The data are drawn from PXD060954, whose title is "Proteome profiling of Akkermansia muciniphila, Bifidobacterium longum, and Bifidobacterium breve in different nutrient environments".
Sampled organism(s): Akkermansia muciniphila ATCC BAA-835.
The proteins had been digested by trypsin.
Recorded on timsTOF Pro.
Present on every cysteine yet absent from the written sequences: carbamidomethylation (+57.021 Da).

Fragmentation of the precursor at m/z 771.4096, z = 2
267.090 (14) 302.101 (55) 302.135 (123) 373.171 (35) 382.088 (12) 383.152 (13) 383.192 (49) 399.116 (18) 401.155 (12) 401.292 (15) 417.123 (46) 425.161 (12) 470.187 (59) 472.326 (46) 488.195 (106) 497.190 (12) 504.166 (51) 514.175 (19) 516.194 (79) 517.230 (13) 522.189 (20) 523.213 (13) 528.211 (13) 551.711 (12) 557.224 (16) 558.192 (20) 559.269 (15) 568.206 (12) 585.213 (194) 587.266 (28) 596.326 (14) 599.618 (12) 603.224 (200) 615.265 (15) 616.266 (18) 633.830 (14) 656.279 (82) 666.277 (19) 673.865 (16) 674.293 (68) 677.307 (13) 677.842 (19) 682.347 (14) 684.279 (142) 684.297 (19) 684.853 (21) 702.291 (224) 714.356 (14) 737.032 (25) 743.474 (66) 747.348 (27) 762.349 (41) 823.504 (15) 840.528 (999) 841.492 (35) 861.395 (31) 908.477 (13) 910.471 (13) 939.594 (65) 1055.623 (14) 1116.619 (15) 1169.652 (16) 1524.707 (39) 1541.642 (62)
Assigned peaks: 401.292 = y3, 472.326 = y4, 743.474 = y7, 840.528 = y8, 939.594 = y9, 1169.652 = y11, 302.135 = b3, 373.171 = b4, 488.195 = b5, 603.224 = b6, 702.291 = b7, 823.504 = y8-NH3, 470.187 = b5-H2O, 585.213 = b6-H2O, 684.279 = b7-H2O, 674.293 = a7, 383.192 = int(DVPA), 417.123 = int(DADD)
Peptide call: SVDADDVPATVALIR - 99%
PTMs: none; Share of listed intensity explained: 70%; Cleavages seen: 8 of 14; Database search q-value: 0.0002; Protein: Saccharopine dehydrogenase (Amuc_0148, B2ULU8); Species: Akkermansia muciniphila; Peptide ends: one end was not made by the enzyme